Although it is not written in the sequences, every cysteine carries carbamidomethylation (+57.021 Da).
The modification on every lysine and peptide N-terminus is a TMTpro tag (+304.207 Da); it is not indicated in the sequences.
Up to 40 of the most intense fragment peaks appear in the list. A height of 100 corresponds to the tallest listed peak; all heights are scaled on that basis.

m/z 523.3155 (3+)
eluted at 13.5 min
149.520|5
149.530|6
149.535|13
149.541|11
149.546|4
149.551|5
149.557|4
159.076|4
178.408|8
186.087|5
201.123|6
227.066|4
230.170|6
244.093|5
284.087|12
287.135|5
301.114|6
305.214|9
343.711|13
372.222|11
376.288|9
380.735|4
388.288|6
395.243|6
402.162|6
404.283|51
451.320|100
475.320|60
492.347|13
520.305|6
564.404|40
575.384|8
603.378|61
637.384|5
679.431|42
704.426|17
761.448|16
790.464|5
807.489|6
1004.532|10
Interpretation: VAQTGQDLK
Certainty: high
Could also be: none
PTMs: only the fixed ones
Molecular formula: C56[13C]14H120N14[15N]4O21
Calculated mass: 1566.9227 Da
Error: +1.3 ppm
Matched intensity: 77%
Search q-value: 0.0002
From protein: Translation initiation factor eIF2B subunit alpha (EIF2B1, Q14232)
Protein's organism: Homo sapiens
Ions assigned:
y(1) 451.320
b(3) 603.378
b(2) 475.320
b(1) 404.283
y(3) 679.431
y(2) 564.404
b(4) 704.426
b(5) 761.448
b(7) 1004.532
a(1) 376.288
tag ion 305.214
a(3) 575.384
internal-GQD 301.114
internal-TGQD 402.162
y(4)-18^2 395.243
y(4) 807.489
y(4)-17 790.464
internal-QD 244.093
internal-GQ 186.087
internal-QTG 287.135
internal-TG 159.076

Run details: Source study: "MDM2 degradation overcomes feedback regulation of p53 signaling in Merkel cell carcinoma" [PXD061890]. Sample organism: Homo sapiens. The protease here was trypsin. Tandem mass spectra were obtained on Orbitrap Fusion Lumos by means of HCD fragmentation.